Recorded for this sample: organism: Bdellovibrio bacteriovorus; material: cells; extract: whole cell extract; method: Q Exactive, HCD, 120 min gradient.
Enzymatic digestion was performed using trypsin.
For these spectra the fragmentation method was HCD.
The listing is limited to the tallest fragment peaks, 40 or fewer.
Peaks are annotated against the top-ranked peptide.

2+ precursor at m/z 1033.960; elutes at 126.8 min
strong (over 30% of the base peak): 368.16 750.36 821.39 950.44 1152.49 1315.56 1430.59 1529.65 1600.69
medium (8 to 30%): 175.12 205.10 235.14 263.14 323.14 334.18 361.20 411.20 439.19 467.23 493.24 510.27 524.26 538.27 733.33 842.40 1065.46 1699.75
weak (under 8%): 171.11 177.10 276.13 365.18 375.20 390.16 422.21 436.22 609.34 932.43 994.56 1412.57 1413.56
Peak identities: y1 (175.12), y2 (361.20), y3 (524.26), y5 (750.36), y6 (821.39), y7 (950.44), y8 (1065.46), y9 (1152.49), y10 (1315.56), y11 (1430.59), y12 (1529.65), y13 (1600.69), y14 (1699.75), b2 (205.10), b3 (368.16), b4 (467.23), b5 (538.27), y5-NH3 (733.33), y7-H2O (932.43), y11-H2O (1412.57), y11-NH3 (1413.56), a2 (177.10), a5 (510.27), internal VA (171.11), internal YV-CO (235.14), internal YV (263.14), internal YVA (334.18), internal PEY (390.16)
Shortlist:
* GFYVAVDYSDEAPEYWR	0.99
PTMs: none; Chemical formula: C97H127N21O30; Monoisotopic mass: 2065.9058 Da; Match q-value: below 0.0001; From protein: PilZ domain-containing protein (B9G79_01000, A0A1Z3N439); Location: 100-116; Taxon: Bdellovibrio bacteriovorus; Precursor neutral mass: 2065.905 Da